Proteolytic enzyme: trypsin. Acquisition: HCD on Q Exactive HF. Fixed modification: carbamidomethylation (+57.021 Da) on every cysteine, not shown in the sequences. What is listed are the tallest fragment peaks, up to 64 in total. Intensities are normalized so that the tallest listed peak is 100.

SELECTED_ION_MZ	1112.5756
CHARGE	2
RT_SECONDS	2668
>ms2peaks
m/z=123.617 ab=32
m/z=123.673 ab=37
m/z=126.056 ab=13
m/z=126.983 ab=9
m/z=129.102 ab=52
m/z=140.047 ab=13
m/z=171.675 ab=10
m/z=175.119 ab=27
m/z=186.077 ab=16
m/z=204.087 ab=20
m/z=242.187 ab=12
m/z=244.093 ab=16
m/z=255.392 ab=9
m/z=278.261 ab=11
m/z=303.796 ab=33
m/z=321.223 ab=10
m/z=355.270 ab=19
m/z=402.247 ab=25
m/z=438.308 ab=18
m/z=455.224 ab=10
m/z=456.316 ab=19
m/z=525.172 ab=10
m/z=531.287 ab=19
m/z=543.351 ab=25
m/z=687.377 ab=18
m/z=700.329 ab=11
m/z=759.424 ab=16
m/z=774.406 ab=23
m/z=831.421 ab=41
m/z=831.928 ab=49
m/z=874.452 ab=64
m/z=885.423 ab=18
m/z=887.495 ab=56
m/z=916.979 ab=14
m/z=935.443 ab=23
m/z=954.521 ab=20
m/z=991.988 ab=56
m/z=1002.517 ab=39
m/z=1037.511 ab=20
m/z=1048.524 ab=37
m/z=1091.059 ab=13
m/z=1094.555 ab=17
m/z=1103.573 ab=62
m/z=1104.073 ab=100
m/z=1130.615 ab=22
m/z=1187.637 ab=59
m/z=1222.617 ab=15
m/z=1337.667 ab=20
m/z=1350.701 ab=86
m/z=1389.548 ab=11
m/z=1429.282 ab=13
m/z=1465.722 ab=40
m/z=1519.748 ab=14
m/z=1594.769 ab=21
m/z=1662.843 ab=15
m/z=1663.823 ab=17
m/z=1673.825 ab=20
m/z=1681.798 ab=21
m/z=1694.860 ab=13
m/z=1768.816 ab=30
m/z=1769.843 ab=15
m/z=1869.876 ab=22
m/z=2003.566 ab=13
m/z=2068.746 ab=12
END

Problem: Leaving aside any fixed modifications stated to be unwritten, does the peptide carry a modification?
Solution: Modifications to report: none.

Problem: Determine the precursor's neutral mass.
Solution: The neutral mass is 2223.137 Da, from (m/z − 1.00728) × 2.

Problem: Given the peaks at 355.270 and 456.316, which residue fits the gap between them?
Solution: The peaks are 101.046 apart, matching threonine (T) with residue mass 101.048.

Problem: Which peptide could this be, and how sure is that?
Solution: KLLTSSEDYGKDLSGVENLR (prob. 99%)

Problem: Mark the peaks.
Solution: y1+ (175.119), b2+ (242.187), internal EN (244.093), b3+ (355.270), y3+ (402.247), b4-H2O+ (438.308), b4+ (456.316), y4+ (531.287), b5+ (543.351), y6+ (687.377), b7+ (759.424), y7+ (774.406), b8+ (874.452), y8+ (887.495), y17++ (935.443), y18++ (991.988), y9+ (1002.517), b9+ (1037.511), y19++ (1048.524), p-H2O++ (1103.573), p-NH3++ (1104.073), y10+ (1130.615), y11+ (1187.637), b11+ (1222.617), b12+ (1337.667), y12+ (1350.701), y13+ (1465.722), b14-H2O+ (1519.748), b15+ (1594.769), y15+ (1681.798), y16+ (1768.816), y17+ (1869.876)